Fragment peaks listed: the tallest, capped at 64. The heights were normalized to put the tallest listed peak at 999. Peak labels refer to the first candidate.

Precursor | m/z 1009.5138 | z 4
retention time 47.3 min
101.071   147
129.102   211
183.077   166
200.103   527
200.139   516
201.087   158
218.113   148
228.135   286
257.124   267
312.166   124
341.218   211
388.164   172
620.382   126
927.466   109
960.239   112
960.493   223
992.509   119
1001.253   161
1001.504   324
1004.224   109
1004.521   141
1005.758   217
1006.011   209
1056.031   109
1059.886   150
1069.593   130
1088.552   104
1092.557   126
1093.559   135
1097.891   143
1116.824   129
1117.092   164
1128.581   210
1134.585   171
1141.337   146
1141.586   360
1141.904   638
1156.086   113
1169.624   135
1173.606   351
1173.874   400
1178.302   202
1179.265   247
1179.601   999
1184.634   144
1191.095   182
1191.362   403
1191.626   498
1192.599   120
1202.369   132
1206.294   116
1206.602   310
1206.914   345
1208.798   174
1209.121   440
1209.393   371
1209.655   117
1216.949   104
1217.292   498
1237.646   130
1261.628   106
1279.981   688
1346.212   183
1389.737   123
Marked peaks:
y5+	620.38
y19++	1092.56
b2+ +AQ	200.10
b3+ +G	257.12
b4+ +M	388.16
y1-H2O+	129.10
b2-NH3+	183.08
Imm-Q	101.07
Match: AQGMILMDDSLRALHQAGLITTEDCIFRAEDKTIMK
Assignment confidence: 60%

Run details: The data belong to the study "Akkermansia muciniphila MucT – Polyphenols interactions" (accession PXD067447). This sample is of Akkermansia muciniphila ATCC BAA-835 origin. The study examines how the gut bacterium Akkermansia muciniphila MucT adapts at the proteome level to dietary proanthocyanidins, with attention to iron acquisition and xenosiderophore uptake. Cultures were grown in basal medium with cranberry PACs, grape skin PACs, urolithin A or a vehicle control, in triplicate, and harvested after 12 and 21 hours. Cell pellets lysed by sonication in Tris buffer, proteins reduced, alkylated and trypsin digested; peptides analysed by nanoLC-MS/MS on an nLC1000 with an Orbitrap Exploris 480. Conditions of this sample: strain: MucT (ATCC BAA-835); material: cells; medium: basal medium; treatment: vehicle control; time: 12 h. Enzymatic digestion was performed using trypsin. Acquisition: HCD on Orbitrap Exploris 480.